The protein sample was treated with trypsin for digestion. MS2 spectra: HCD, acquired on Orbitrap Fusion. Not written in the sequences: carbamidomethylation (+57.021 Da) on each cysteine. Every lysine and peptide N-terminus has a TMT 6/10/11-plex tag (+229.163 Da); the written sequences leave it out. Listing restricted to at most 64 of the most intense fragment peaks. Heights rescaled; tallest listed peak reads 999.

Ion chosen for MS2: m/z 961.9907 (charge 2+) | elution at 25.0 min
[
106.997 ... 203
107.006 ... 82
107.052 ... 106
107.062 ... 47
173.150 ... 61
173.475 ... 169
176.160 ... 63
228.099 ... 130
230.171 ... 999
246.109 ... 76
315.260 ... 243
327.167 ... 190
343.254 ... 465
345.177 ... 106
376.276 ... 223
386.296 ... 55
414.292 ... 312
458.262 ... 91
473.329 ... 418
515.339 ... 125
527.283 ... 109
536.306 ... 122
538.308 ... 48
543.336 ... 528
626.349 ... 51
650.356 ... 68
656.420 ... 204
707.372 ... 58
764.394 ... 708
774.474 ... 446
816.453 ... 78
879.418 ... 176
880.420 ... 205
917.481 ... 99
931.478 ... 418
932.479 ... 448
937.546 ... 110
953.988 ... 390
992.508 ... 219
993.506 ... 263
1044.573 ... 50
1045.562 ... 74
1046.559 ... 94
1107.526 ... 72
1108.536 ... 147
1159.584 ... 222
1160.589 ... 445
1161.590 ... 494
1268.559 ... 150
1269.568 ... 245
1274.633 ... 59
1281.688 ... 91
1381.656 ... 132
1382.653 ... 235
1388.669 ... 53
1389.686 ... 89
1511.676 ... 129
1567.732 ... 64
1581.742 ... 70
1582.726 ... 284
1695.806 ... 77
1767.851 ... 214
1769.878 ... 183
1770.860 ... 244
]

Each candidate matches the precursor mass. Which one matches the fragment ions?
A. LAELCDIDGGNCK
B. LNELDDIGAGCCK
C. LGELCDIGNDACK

A = LAELCDIDGGNCK.

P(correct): 0.99
Annotation: whole tag (230.171), y5 (764.394), b3 (543.336), b1 (343.254), b6 M+1 (932.479), b6 (931.478), b2 (414.292), y7 M+1 (993.506), a1 (315.260), y1 (376.276), b8 (1159.584), y7 (992.508), b4 (656.420), y6 (879.418), a3 (515.339), y2 (536.306), b5 (816.453), y8 (1107.526), y3 (650.356), y4 (707.372), a2 (386.296), b7 (1044.573)